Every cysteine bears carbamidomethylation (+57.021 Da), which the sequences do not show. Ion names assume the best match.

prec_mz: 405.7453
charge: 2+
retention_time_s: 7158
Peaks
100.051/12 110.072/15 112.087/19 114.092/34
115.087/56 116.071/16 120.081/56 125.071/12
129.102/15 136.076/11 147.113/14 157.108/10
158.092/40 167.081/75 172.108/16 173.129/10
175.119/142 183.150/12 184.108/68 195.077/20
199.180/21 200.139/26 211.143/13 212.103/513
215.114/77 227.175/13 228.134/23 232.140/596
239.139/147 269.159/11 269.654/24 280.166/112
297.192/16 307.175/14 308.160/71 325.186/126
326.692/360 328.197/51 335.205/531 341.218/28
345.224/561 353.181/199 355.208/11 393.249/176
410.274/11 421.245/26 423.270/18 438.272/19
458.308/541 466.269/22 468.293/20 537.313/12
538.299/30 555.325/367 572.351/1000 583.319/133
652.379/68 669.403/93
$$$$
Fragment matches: y_1 175.119, y_2 232.140, y_3 345.224, y_4 458.308, y_5 572.351, y_6 669.403, y_6 2+ 335.205, b_2 239.139, b_3 353.181, b_4 466.269, y_1-H2O 157.108, y_1-NH3 158.092, y_2-NH3 215.114, y_3-NH3 328.197, y_5-NH3 555.325, y_6-NH3 652.379, y_6-NH3 2+ 326.692, a_1 114.092, a_2 211.143, a_3 325.186, a_4 438.272, int PN-CO 184.108, int LL-CO 199.180, int NL-CO 200.139, int PN 212.103, int LL 227.175, int NL 228.134, int NLL 341.218, R-NH3 immonium 112.087
Proposed peptide: [Formyl]-LPNLLGR (prob. 0.90)
PTMs: formylation on the N-terminus
Calculated monoisotopic mass: 809.4759 Da
Matched intensity: 85%
Bonds covered: 6 of 6
Protein match: Sorting and assembly machinery component 50 homolog (Samm50, Q8BGH2)
Protein positions: 149-155
Taxon: Mus musculus
Measured neutral mass: 809.476 Da
Order taken from the database: none

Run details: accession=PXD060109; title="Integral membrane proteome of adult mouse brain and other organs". Species sampled: Mus musculus. Sample details: genotype: wild type; material: heart; extract: integral membrane fraction (carbonate-extracted); time: adult. Digestion protease: trypsin.